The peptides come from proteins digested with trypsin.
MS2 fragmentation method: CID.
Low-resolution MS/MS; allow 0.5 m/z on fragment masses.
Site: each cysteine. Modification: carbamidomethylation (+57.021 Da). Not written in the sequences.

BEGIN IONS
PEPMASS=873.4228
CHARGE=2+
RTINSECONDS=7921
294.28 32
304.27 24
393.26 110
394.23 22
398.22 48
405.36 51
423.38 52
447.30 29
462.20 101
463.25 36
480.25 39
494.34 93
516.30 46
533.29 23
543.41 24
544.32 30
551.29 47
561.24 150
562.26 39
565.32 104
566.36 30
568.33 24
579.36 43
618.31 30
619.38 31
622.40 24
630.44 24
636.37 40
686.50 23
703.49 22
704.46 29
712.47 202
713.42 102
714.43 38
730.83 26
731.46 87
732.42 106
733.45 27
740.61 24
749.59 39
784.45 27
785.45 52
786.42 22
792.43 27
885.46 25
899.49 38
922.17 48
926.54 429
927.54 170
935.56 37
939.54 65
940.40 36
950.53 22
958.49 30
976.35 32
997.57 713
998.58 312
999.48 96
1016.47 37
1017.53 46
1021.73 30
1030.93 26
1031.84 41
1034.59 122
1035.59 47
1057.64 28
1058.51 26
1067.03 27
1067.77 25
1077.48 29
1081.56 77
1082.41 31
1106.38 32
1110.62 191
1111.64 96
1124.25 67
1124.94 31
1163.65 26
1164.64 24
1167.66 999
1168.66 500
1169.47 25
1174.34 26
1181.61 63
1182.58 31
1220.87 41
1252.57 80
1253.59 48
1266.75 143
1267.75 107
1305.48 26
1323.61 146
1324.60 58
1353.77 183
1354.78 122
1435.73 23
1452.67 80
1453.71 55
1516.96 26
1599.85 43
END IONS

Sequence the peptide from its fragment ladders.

Taking the precursor at m/z 873.4228 with its charge of 2+, we get a neutral mass of 1744.831 Da.

The y ions, taken from the C-terminus, build up from water plus a proton (19.018):
y2 294.28: +275.26 = a gap that fits C(+57.02) + D, or F + K/Q, or K/Q + M(+15.99) (order open)
y3 423.38: +129.10 = E
y4 494.34: +70.96 = A
y5 565.32: +70.98 = A
y6 712.47: +147.15 = F
y8 926.54: +214.07 = a gap that fits D + V, or L/I + T (order open)
y9 997.57: +71.03 = A
y10 1110.62: +113.05 = L/I
y11 1167.66: +57.04 = G
y12 1266.75: +99.09 = V
y13 1353.77: +87.02 = S
End of the y ladder to MH+: 392.07 = a gap, left open

The b series is read from the N-terminus and starts from a proton (1.007):
b 393.26: +392.25 = a gap, left open
b 480.25: +86.99 = S
b 579.36: +99.11 = V
b 636.37: +57.01 = G
b 935.56: +299.19 = a gap that fits L/I + W (order open)
b 1034.59: +99.03 = V
b 1181.61: +147.02 = F
b 1252.57: +70.96 = A
b 1323.61: +71.04 = A
b 1452.67: +129.06 = E
b 1599.85: +147.18 = F
From the end of the b ladder to the whole peptide (MH+, less water): 127.98 = K/Q

Across the two ladders, b 935.56 to the complement of y 926.54: 115.25 = D

The steps fix {392.25}SVGLADVFAAEF(K/Q), where a mass stands for residues that they leave open. I and L are not distinguished.

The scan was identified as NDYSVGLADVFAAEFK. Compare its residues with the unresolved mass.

392.25 Da is NDY, whose residues add up to 392.133.
The whole peptide comes to 1744.831 Da, against 1744.831 measured.

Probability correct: 0.99
Explained peaks:
mz,ion
294.28,y2
393.26,b3
394.23,b3 M+1
405.36,y3-18
423.38,y3
462.20,b4-18
480.25,b4
494.34,y4
551.29,a5
561.24,b5-18
565.32,y5
566.36,y5 M+1
579.36,b5
618.31,b6-18
619.38,b6-17
636.37,b6
712.47,y6
713.42,y6 M+1
731.46,b7-18
732.42,b7-17
733.45,b7-17 M+1
792.43,a8
926.54,y8
927.54,y8 M+1
935.56,b9
997.57,y9
998.58,y9 M+1
1016.47,b10-18
1017.53,b10-17
1034.59,b10
1035.59,b10 M+1
1110.62,y10
1111.64,y10 M+1
1163.65,b11-18
1167.66,y11
1168.66,y11 M+1
1181.61,b11
1182.58,b11 M+1
1252.57,b12
1253.59,b12 M+1
1266.75,y12
1267.75,y12 M+1
1323.61,b13
1324.60,b13 M+1
1353.77,y13
1354.78,y13 M+1
1435.73,b14-17
1452.67,b14
1453.71,b14 M+1
1599.85,b15